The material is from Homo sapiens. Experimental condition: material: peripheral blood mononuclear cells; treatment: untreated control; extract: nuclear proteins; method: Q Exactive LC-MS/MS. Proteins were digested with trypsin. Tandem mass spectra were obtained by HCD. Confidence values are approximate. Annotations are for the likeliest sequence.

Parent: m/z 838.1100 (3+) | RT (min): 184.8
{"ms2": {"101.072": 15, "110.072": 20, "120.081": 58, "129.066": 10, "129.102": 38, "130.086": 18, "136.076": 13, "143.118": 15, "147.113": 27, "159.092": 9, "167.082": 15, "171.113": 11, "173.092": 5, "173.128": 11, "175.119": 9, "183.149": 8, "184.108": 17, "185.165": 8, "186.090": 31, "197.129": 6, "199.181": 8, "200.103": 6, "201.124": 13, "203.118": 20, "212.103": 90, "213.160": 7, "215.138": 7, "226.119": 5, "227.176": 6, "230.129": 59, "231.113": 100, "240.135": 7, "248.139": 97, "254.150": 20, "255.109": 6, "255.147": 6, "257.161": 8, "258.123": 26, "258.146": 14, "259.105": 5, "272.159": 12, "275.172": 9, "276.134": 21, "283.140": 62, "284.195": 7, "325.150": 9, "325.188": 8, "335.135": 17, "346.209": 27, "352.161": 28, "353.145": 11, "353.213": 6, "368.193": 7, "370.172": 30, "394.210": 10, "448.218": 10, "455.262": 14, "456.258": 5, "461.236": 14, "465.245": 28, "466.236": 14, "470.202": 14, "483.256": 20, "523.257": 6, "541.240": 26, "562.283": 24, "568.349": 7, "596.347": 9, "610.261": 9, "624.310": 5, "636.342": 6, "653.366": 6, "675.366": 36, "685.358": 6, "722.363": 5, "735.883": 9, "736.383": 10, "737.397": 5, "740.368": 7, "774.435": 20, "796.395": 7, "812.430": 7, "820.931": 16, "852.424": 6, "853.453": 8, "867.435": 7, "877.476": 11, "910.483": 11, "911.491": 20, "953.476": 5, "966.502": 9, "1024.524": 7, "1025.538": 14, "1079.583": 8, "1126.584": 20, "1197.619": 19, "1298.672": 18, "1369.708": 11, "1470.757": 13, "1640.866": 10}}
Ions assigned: 147.113 = y1 +K | 275.172 = y2 +Q | 346.209 = y3 +A | 461.236 = y4 +D | 562.283 = y5 +T | 675.366 = y6 +L | 774.435 = y7 +V | 911.491 = y8 +H | 1025.538 = y9 +N | 1126.584 = y10 +T | 1197.619 = y11 +A | 1298.672 = y12 +T | 1369.708 = y13 +A | 685.358 = y13²⁺ | 1470.757 = y14 +T | 735.883 = y14²⁺ | 1640.866 = y16 +GL | 820.931 = y16²⁺ | 877.476 = y17²⁺ +I | 276.134 = b2 +QF | 129.102 = y1-H2O | 130.086 = y1-NH3 | 257.161 = y2-H2O | 258.146 = y2-NH3 | 258.123 = b2-H2O | 259.105 = b2-NH3 | 470.202 = b4-NH3 | 541.240 = b5-NH3 | 740.368 = b7-H2O | 853.453 = b8-H2O | 910.483 = b9-H2O | 101.072 = a1 | 248.139 = a2 | 143.118 = internal-IG-CO | 171.113 = internal-IG | 173.092 = internal-TA | 173.128 = internal-SL-CO | 184.108 = internal-PN-CO | 185.165 = internal-VL-CO | 197.129 = internal-LT-H2O | 199.181 = internal-LI-CO | 200.103 = internal-AQ | 201.124 = internal-SL | 212.103 = internal-PN | 213.160 = internal-VL | 215.138 = internal-LT | 227.176 = internal-LI | 254.150 = internal-ASL-H2O | 272.159 = internal-ASL | 283.140 = internal-PNA | 284.195 = internal-LIG | 370.172 = internal-PNAS | 483.256 = internal-PNASL | 110.072 = H immonium | 120.081 = F immonium | 736.383 = y14²⁺ iso1
Top hit: QFPNASLIGLTATATNHVLTDAQK selected as M+1 - 90%
Elemental formula: C110H179N31O36
Monoisotopic mass: 2510.3129 Da
Share of listed intensity explained: 65%
Source protein: ATP-dependent DNA helicase Q1 (RECQL, P46063)
Protein positions: 244-267
Neutral mass: 2511.308 Da (M+1 peak)
Stretches of unproven order: Q1-F2, P3-L7, G9-L10